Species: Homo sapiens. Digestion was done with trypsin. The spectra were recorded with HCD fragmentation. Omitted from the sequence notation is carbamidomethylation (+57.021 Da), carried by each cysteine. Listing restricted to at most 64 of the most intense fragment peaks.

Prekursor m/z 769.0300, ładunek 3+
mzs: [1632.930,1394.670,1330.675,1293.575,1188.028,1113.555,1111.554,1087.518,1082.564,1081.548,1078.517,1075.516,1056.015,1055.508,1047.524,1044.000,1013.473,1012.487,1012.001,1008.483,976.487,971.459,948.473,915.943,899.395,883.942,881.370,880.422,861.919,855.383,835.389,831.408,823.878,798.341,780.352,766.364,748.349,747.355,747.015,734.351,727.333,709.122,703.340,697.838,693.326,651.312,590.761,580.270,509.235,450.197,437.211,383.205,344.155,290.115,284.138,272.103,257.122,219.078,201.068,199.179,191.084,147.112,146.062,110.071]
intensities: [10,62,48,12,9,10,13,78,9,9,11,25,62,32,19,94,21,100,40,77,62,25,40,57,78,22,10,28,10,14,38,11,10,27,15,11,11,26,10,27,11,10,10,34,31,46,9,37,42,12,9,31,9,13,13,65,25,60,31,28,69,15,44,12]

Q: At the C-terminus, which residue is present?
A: Lysine, i.e. K.

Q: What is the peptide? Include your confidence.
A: MSAGQALDHPWVITM(ox)AAGSSMK
How sure: high, 99%

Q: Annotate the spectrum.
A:
immonium H	110.071
y1	147.112
a2	191.084
b2-H2O	201.068
b2	219.078
internal AGQ	257.122
b3-H2O	272.103
internal PW	284.138
b3	290.115
internal SAGQ	344.155
internal PWV	383.205
internal ALDH	437.211
y9^2+	450.197
y5	509.235
y6	580.270
y7	651.312
y13^2+	697.838
y14^2+	766.364
y8	798.341
y15^2+	823.878
y9-CH4SO	835.389
y16^2+	880.422
y9-H2O	881.370
y17-CH4SO^2+	883.942
y9	899.395
y17^2+	915.943
y10-CH4SO	948.473
y18-NH3^2+	971.459
y19-CH4SO^2+	976.487
y19^2+	1008.483
y20-CH4SO^2+	1012.001
y10	1012.487
y20^2+	1044.000
y21-H2O^2+	1078.517
y21^2+	1087.518
y11	1111.554
b12	1293.575
y13-CH4SO	1330.675
y13	1394.670